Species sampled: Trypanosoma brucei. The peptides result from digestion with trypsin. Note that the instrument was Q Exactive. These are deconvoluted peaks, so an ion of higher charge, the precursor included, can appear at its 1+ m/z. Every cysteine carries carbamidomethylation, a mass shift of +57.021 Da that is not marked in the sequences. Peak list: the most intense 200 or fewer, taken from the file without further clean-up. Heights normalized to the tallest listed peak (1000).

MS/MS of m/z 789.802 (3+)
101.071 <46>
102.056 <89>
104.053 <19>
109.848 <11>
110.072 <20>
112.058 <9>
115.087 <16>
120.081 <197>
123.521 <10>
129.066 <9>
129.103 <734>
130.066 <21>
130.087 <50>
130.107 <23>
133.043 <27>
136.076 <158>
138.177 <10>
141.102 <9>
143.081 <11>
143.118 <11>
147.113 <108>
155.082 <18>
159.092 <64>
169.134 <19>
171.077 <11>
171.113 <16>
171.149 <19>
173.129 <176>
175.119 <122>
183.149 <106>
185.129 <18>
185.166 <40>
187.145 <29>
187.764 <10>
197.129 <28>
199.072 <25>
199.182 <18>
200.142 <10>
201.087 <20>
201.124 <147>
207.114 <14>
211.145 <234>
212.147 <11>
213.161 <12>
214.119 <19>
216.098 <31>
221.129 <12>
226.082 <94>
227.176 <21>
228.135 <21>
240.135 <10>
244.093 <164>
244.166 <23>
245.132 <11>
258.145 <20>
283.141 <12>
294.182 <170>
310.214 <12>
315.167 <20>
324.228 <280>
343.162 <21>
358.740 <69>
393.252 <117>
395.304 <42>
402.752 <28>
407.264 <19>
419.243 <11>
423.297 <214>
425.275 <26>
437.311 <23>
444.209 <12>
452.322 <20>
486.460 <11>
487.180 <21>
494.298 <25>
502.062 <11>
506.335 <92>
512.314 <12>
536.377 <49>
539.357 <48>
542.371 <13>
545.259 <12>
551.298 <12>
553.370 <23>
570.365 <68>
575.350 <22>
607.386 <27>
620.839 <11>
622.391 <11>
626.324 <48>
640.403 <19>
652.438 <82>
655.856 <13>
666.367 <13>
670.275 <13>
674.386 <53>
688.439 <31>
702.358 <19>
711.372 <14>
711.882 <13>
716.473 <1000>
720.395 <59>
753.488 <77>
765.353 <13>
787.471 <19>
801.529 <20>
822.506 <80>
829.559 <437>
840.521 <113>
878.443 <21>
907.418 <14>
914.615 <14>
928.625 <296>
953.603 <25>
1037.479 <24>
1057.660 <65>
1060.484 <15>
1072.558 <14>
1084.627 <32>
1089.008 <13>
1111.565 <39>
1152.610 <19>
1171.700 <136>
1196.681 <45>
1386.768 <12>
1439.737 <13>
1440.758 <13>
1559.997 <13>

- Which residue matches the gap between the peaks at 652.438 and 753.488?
  The spacing comes out at 101.050. That corresponds to threonine (T), residue mass 101.048.

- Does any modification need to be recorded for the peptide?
  No, there is none to report.

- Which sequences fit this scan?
  SLKPLLTSINENEVIPLLVFK (high, 99%)

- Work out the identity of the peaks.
  716.473 is y6, 129.103 is y1-18, 829.559 is y7, 928.625 is y8, 324.228 is internal-PLL, 211.145 is internal-PL, 423.297 is internal-VIPL, 120.081 is imm(F), 173.129 is a2, 294.182 is y2, 244.093 is internal-NE, 201.124 is b2, 1171.700 is y10, 393.252 is y3, 840.521 is b8, 147.113 is y1, 183.149 is internal-PL-28, 226.082 is internal-NE-18, 506.335 is y4, 102.056 is imm(E), 652.438 is b6, 822.506 is b8-18, 753.488 is b7, 358.740 is y6^2+, 570.365 is internal-PLLVF, 1057.660 is y9, 720.395 is b13^2+, 130.087 is y1-17, 539.357 is b5, 1196.681 is b11, 185.166 is internal-VI-28, 216.098 is internal-NE-28, 197.129 is y3^2+, 425.275 is internal-PLLT, 953.603 is b9, 130.107 is y1-18 M+1, 437.311 is internal-IPLL, 228.135 is internal-IN, 343.162 is internal-NEV, 487.180 is internal-NENE, 227.176 is internal-LL, 315.167 is internal-SIN, 452.322 is internal-LKPL, 199.182 is internal-LL-28, 711.882 is b13-17^2+, 213.161 is internal-VI, 310.214 is y5^2+, 444.209 is internal-SINE, 212.147 is internal-PL M+1, 200.142 is internal-IN-28